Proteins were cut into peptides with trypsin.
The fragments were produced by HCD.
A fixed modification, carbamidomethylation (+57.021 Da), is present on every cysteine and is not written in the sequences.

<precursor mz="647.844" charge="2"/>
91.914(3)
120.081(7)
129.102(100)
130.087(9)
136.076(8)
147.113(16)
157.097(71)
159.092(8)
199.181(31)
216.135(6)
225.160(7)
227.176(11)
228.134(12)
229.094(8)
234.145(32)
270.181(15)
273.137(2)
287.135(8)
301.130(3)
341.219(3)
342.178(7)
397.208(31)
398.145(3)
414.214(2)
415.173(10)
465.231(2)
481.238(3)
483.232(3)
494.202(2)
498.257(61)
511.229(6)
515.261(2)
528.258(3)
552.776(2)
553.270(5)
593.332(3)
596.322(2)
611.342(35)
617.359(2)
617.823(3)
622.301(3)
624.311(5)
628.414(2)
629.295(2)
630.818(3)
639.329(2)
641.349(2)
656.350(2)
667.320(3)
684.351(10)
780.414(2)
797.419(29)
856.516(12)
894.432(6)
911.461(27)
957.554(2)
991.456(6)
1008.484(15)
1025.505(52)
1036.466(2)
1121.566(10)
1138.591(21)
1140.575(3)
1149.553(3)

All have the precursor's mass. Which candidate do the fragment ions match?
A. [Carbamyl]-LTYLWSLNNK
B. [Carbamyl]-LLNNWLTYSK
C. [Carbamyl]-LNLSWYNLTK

The answer is B.

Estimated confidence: 99%
What each peak is: {"147.113": "y1", "234.145": "y2", "397.208": "y3", "611.342": "y5", "911.461": "y7", "1025.505": "y8", "1138.591": "y9", "157.097": "b1", "270.181": "b2", "684.351": "b5", "130.087": "y1-17", "216.135": "y2-18", "593.332": "y5-18", "894.432": "y7-17", "1008.484": "y8-17", "1121.566": "y9-17", "481.238": "b4-17", "667.320": "b5-17", "129.102": "a1", "656.350": "a5", "639.329": "precursor-17^2", "228.134": "LN internal", "229.094": "NN internal", "273.137": "NW-28 internal", "301.130": "NW internal", "342.178": "LNN internal", "414.214": "NWL internal", "415.173": "NNW internal", "465.231": "LTYS internal", "515.261": "NWLT internal", "528.258": "LNNW internal", "136.076": "imm(Y)", "159.092": "imm(W)"}